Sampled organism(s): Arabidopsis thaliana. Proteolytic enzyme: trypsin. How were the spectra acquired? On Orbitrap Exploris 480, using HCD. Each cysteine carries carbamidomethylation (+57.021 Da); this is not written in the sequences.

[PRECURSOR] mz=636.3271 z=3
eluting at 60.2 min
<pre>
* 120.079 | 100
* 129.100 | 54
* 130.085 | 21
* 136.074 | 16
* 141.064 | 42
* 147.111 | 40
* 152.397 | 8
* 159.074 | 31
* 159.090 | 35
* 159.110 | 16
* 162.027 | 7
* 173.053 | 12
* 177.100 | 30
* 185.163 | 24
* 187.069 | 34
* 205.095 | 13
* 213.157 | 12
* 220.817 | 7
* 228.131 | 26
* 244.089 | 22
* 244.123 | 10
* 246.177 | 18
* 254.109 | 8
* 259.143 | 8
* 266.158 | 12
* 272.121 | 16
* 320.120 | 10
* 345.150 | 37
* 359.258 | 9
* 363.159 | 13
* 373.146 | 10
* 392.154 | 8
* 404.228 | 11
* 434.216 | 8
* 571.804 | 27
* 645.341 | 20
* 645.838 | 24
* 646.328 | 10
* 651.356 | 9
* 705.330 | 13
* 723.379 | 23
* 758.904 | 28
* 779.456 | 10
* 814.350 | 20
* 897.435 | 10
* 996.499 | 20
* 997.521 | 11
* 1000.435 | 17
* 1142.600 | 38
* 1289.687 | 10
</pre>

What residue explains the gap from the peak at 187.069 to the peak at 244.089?
The distance between the peaks is 57.020, which fits the residue mass of glycine (G), 57.021.

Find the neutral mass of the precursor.
1905.959 Da, i.e. (m/z − 1.00728) × 3.

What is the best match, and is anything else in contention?
ADGFAGVFPEHKYEIVK
Assignment confidence: 0.99

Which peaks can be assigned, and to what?
120.079  Imm-F
129.100  y1-H2O
130.085  y1-NH3
136.074  Imm-Y
147.111  y1
159.074  a2
173.053  int. DG
177.100  int. GF-CO
185.163  int. IV-CO
187.069  b2
205.095  int. GF
213.157  int. IV
228.131  int. AGV
244.089  b3
246.177  y2
266.158  int. HK
320.120  int. DGF
359.258  y3
373.146  b4-H2O
571.804  y9++
645.341  y10++
645.838  y10++ M+1
651.356  y5
723.379  y12++
758.904  y13++
779.456  y6
1142.600  y9
1289.687  y10

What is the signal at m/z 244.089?
m/z 244.089 = b3; the first 3 residues (ADG), charge 1+.

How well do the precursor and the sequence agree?
Calculation gives m/z 636.3281, hence an error of -1.6 ppm.

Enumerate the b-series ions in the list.
b2 and b3.